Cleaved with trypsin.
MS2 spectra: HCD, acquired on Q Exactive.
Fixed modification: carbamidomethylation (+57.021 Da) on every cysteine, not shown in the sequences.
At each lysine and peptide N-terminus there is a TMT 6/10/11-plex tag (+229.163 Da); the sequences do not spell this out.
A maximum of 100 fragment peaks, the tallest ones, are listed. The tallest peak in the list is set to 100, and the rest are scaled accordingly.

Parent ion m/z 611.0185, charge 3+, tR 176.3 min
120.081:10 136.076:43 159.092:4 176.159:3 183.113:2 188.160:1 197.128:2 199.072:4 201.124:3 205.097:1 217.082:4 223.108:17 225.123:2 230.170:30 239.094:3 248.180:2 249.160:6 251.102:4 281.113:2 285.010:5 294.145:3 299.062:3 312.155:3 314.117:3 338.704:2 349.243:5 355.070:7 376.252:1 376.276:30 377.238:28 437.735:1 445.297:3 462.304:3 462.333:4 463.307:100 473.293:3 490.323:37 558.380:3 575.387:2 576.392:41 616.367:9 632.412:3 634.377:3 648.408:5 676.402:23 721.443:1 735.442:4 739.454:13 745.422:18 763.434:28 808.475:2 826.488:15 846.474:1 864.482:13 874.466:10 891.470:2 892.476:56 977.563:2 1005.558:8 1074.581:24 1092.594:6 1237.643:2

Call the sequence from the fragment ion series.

The precursor at m/z 611.0185, charge 3+, has a neutral mass of 1830.034 Da.

Take water plus a proton (19.018) as the start and read the y series from the C-terminus:
y1 376.276: +357.258 = K(+229.16)
y2 463.307: +87.031 = S
y3 576.392: +113.085 = L/I
y4 739.454: +163.062 = Y
y5 826.488: +87.034 = S
Gap from the last y ion to MH+: 1004.55 = a gap that this step does not resolve

b-ion series, N-terminus onward, starting at 1.007 (a proton):
b1 377.238: +376.231 = F with the terminal +229.16
b2 490.323: +113.085 = L/I
b3 676.402: +186.079 = W
b4 763.434: +87.032 = S
b5 892.476: +129.042 = E
b6 1005.558: +113.082 = L/I
b7 1092.594: +87.036 = S

Spectrum assigned to FIWSEISYLSK (calc. 1830.033 Da). These steps cannot tell L from I.

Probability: 0.99
Ion assignments:
  463.307 y2
  892.476 b5
  136.076 immonium Y
  576.392 y3
  490.323 b2
  376.276 y1
  230.170 cleaved tag
  377.238 b1
  763.434 b4
  1074.581 b7-H2O
  676.402 b3
  745.422 b4-H2O
  223.108 int. SY-CO
  826.488 y5
  739.454 y4
  864.482 a5
  874.466 b5-H2O
  120.081 immonium F
  1005.558 b6
  1092.594 b7
  349.243 a1
  648.408 a3
  251.102 int. SY
  735.442 a4
  217.082 int. SE
  199.072 int. SE-H2O
  159.092 immonium W
  201.124 int. IS
  558.380 y3-H2O
  445.297 y2-H2O
  183.113 int. IS-H2O
  977.563 a6
  808.475 y5-H2O
  1237.643 b8-H2O
  721.443 y4-H2O